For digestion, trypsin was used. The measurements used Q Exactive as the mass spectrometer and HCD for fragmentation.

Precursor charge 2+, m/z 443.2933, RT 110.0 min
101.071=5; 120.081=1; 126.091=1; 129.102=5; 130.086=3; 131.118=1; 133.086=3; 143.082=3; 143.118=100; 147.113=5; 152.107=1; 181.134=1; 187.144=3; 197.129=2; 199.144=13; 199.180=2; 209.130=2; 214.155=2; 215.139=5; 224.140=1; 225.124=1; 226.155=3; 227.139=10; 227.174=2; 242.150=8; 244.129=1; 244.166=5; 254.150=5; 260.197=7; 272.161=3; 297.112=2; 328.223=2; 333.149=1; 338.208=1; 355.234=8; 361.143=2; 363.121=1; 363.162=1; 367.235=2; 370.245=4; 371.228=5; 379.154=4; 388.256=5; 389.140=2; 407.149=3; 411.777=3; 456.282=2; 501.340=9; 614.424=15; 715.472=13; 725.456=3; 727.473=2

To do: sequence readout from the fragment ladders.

A neutral mass of 884.572 Da follows from the precursor at m/z 443.2933 with charge 2+.

Beginning at water plus a proton (19.018), read the y ions from the C-terminus:
y1 147.113: +128.095 = K
y2 260.197: +113.084 = L/I
y3 388.256: +128.059 = Q
y4 501.340: +113.084 = L/I
y5 614.424: +113.084 = L/I
y6 715.472: +101.048 = T
Mass difference, last y ion to MH+: 170.11 = L/I with the terminal +57.02

With a calculated mass of 884.570 Da, (cam)-LTLLQLK is the matched peptide. Note that the steps do not separate L from I.

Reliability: 0.85
Fragment ions: 147.113 [y1] | 260.197 [y2] | 388.256 [y3] | 501.340 [y4] | 614.424 [y5] | 715.472 [y6] | 272.161 [b2] | 129.102 [y1-H2O] | 130.086 [y1-NH3] | 370.245 [y3-H2O] | 371.228 [y3-NH3] | 254.150 [b2-H2O] | 367.235 [b3-H2O] | 143.118 [a1] | 244.166 [a2] | 187.144 [internal TL-CO] | 197.129 [internal TL-H2O] | 199.180 [internal LL-CO] | 214.155 [internal LQ-CO] | 215.139 [internal TL] | 227.174 [internal LL] | 242.150 [internal LQ] | 328.223 [internal TLL] | 355.234 [internal LLQ] | 456.282 [internal TLLQ] | 101.071 [immonium Q]